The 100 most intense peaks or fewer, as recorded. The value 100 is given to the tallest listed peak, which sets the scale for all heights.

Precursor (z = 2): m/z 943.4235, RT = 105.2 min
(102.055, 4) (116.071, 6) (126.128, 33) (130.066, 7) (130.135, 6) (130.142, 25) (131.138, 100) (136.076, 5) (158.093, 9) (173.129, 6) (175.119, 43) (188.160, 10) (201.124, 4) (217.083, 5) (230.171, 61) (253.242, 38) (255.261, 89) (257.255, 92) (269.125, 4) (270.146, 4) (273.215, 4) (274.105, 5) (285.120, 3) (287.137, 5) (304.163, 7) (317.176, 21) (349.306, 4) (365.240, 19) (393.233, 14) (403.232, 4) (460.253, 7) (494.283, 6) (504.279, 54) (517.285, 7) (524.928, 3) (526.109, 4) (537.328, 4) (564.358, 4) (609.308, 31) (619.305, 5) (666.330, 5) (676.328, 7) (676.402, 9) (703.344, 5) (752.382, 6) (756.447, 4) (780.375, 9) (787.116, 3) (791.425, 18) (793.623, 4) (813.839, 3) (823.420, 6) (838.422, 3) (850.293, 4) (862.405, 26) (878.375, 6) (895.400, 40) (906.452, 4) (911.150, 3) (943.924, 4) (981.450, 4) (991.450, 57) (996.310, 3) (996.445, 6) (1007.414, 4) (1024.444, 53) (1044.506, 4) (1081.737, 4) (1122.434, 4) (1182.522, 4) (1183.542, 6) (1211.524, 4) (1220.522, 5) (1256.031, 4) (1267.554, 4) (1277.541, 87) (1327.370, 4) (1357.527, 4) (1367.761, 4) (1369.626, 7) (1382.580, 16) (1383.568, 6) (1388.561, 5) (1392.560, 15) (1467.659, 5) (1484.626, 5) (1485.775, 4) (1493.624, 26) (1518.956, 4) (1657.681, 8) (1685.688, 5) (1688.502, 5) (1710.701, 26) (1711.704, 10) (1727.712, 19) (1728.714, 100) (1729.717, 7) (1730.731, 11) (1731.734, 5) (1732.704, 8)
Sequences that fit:
1. (tmt)-YTDGNDEWGDTVER | almost certain
Calculated monoisotopic mass: 1884.8329 Da | Error: -0.2 ppm | Explained intensity: 55% | Order not shown by the fragments: none
Peaks accounted for: 131.138 -> reporter ion, 1277.541 -> y11, 230.171 -> tag ion, 991.450 -> y8, 504.279 -> y4, 1024.444 -> b7, 175.119 -> y1, 895.400 -> b6, 126.128 -> reporter ion, 609.308 -> b3, 862.405 -> y7, 1493.624 -> y13, 130.142 -> reporter ion, 365.240 -> a1, 1382.580 -> b10, 1392.560 -> y12, 393.233 -> b1, 780.375 -> b5, 158.093 -> y1-NH3, 304.163 -> y2, 676.328 -> y6, 130.135 -> reporter ion, 494.283 -> b2, 878.375 -> b6-NH3, 173.129 -> internal TV-CO, 752.382 -> a5, 996.445 -> a7, 666.330 -> b4, 287.137 -> y2-NH3, 274.105 -> internal TDG, 1220.522 -> y10, 136.076 -> imm Y, 217.083 -> internal TD, 619.305 -> y5, 1007.414 -> b7-NH3, 102.055 -> imm E, 1267.554 -> b9, 403.232 -> y3, 201.124 -> internal TV

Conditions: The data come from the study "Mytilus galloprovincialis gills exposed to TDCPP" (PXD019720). The sample comes from Mytilus galloprovincialis. Recorded for this sample: run type: fraction series; material: gills; mixed conditions: control, solvent control (acetone) and TDCPP 10 µg/L at 7 and 28 days; extract: high pH reversed-phase peptide fraction; fraction: fraction 1. The enzyme used for digestion was trypsin. The instrument in this experiment was LTQ Orbitrap Elite.